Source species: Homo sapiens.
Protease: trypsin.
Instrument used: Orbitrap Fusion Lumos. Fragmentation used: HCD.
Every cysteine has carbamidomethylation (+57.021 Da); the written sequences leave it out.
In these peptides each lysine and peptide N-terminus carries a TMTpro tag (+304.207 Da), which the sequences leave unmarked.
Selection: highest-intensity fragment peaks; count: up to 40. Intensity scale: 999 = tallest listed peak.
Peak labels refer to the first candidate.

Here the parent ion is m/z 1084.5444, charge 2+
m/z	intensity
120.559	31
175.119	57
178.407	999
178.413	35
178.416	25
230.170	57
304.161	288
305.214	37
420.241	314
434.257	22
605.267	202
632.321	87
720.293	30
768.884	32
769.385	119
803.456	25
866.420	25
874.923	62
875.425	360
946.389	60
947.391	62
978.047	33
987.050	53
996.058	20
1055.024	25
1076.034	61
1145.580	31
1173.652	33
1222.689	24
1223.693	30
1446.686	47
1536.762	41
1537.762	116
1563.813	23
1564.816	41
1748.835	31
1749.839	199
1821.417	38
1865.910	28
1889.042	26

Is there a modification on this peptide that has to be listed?
No, none to report.

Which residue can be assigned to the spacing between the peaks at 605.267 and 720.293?
The difference is 115.026, which corresponds to aspartate (D), residue mass 115.027.

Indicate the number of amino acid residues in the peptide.
Number of residues: 13.

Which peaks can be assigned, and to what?
| m/z | ion |
|---|---|
| 175.119 | y(1) +R |
| 304.161 | y(2) +E |
| 605.267 | y(4) +WD |
| 720.293 | y(5) +D |
| 946.389 | y(7) +PE |
| 1536.762 | y(10) +ASK |
| 768.884 | y(10)(2+) |
| 1748.835 | y(12) +PD |
| 874.923 | y(12)(2+) |
| 420.241 | b(1) +D |
| 632.321 | b(3) +PD |
| 1222.689 | b(6) +ASK |
| 1563.813 | b(9) +PED |
| 1076.034 | precursor-NH3(2+) |
| 803.456 | PDASK internal |
| 305.214 | cleaved tag |
| 947.391 | y(7) iso1 |
| 1223.693 | b(6) iso1 |
| 1564.816 | b(9) iso1 |

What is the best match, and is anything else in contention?
- DPDASKPEDWDER, 0.99

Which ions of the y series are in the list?
y1, y2, y4, y5, y7, y10 and y12.